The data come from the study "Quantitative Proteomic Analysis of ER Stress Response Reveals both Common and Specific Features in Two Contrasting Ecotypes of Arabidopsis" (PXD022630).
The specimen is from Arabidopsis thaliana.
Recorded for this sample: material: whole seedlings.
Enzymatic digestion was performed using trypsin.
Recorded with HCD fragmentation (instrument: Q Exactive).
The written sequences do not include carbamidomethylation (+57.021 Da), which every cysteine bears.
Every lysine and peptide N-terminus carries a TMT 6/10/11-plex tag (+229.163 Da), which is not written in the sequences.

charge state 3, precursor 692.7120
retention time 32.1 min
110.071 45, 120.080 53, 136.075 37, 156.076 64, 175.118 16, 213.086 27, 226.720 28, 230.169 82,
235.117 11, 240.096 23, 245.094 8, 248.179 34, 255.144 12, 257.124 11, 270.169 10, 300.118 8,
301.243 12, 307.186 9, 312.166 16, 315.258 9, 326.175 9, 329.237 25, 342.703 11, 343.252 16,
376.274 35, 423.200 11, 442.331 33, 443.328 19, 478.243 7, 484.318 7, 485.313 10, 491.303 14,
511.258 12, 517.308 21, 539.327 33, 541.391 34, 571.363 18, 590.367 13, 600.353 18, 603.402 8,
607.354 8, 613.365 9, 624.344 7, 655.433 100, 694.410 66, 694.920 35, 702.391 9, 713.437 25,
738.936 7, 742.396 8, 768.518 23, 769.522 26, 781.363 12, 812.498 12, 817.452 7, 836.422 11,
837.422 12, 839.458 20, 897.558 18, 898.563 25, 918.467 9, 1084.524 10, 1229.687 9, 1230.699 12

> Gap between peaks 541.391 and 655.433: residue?
Here the gap is 114.042, a match for asparagine (N) with its residue mass of 114.043.

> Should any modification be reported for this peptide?
The answer is no.

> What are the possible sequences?
VLVNIEQQSPDIAQGVH
Estimated confidence: high, 99%

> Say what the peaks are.
b4: 655.433
tag ion: 230.169
y1: 156.076
immonium H: 110.071
b3: 541.391
b1: 329.237
b5: 768.518
b6: 897.558
y3: 312.166
y5: 511.258
a1: 301.243
y2: 255.144
int AQG: 257.124
y4-NH3: 423.200
y8: 836.422
int PDI: 326.175
int SPD: 300.118
y6: 624.344

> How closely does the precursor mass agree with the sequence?
Against the calculated m/z of 692.7144, the error is -3.5 ppm.